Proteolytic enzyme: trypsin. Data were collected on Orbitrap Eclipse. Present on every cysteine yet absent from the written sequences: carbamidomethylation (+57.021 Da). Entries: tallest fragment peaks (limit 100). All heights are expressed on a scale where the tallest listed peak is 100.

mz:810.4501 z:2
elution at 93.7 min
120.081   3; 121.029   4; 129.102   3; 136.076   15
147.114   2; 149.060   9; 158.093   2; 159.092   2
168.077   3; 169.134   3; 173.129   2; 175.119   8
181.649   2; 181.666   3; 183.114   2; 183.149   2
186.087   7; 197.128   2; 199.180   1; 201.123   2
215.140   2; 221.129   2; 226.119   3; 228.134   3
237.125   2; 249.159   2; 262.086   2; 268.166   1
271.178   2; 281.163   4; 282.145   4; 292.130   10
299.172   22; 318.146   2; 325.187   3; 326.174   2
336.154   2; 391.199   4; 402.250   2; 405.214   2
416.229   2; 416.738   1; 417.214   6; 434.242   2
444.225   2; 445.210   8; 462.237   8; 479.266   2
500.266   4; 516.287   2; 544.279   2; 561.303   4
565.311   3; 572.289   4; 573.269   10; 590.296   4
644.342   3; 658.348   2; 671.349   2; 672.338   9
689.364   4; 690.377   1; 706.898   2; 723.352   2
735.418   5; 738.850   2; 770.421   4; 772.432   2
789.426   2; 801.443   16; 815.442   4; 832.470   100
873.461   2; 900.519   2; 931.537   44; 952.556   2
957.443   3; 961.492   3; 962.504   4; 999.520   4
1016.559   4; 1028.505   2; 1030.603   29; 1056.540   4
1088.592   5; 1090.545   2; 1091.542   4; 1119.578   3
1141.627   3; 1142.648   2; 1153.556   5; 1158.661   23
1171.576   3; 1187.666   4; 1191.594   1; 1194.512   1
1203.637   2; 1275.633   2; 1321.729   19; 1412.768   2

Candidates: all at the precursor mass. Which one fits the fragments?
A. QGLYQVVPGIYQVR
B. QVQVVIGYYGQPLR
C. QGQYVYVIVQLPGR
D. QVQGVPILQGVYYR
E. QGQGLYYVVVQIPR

Final answer: A, QGLYQVVPGIYQVR.

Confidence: 99%
Explained peaks: 136.076 (imm(Y)), 158.093 (a2), 168.077 (b2-H2O), 169.134 (int(VP-CO)), 175.119 (y1), 186.087 (b2), 197.128 (int(VP)), 228.134 (int(QV)), 268.166 (int(PGI)), 271.178 (a3), 281.163 (b3-H2O), 282.145 (b3-NH3), 292.130 (int(YQ)), 299.172 (b3), 391.199 (int(YQV)), 402.250 (y3), 405.214 (int(LYQ)), 416.738 (y7^2), 434.242 (a4), 444.225 (b4-H2O), 445.210 (b4-NH3), 462.237 (b4), 565.311 (y4), 572.289 (b5-H2O), 573.269 (b5-NH3), 590.296 (b5), 671.349 (b6-H2O), 672.338 (b6-NH3), 689.364 (b6), 735.418 (y6), 770.421 (b7-H2O), 801.443 (prec-H2O^2), 815.442 (y7-NH3), 832.470 (y7), 931.537 (y8), 1030.603 (y9), 1158.661 (y10), 1321.729 (y11)